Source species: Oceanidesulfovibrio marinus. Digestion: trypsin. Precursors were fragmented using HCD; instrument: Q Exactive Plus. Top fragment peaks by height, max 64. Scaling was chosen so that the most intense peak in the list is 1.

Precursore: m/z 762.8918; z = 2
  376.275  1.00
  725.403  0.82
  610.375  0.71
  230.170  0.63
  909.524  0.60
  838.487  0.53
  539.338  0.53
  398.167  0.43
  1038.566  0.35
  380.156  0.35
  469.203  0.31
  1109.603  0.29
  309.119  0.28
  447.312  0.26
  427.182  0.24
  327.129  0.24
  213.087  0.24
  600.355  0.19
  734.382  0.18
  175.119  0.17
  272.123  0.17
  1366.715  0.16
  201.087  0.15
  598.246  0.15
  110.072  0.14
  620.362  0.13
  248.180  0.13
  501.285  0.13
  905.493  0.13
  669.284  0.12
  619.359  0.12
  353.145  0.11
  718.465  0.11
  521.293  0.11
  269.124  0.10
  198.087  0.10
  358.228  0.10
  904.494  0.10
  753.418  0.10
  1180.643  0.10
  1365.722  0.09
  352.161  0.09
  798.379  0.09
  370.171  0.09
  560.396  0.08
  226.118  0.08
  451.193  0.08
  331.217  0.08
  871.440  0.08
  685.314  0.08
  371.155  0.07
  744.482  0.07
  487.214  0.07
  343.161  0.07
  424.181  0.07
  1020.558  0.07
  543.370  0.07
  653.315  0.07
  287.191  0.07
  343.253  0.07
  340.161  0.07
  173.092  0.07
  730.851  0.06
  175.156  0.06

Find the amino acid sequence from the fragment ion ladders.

Converting the precursor at m/z 762.8918 (2+) to neutral mass gives 1523.769 Da.

y series read C-terminus first; origin at water plus a proton (19.018):
y1 376.275: +357.257 = K(+229.16)
y2 539.338: +163.063 = Y
y3 610.375: +71.037 = A
y4 725.403: +115.028 = D
y5 838.487: +113.084 = L/I
y6 909.524: +71.037 = A
y7 1038.566: +129.042 = E
y8 1109.603: +71.037 = A
y9 1180.643: +71.040 = A
The gap from the last y ion to the whole peptide (MH+) is 344.13, which corresponds to a gap, not read here

These singly charged ions give only part of the sequence: {344.13}AAEALDAYK[TMT6plex]. Mass does not tell L from I, so L stands for either.

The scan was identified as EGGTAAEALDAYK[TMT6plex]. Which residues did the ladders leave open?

EGGT weighs 344.133, for the gap of 344.13.
The whole peptide comes to 1523.767 Da, against 1523.769 measured.

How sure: confident
Fragment annotation:
173.09,internal TA
201.09,internal AE
230.17,intact tag
272.12,internal AAE
327.13,b4-18
343.16,internal AAEA
376.28,y1
398.17,b5-18
469.20,b6-18
487.21,b6
539.34,y2
598.25,b7-18
610.38,y3
669.28,b8-18
725.40,y4
838.49,y5
909.52,y6
1020.56,y7-18
1038.57,y7
1109.60,y8
1180.64,y9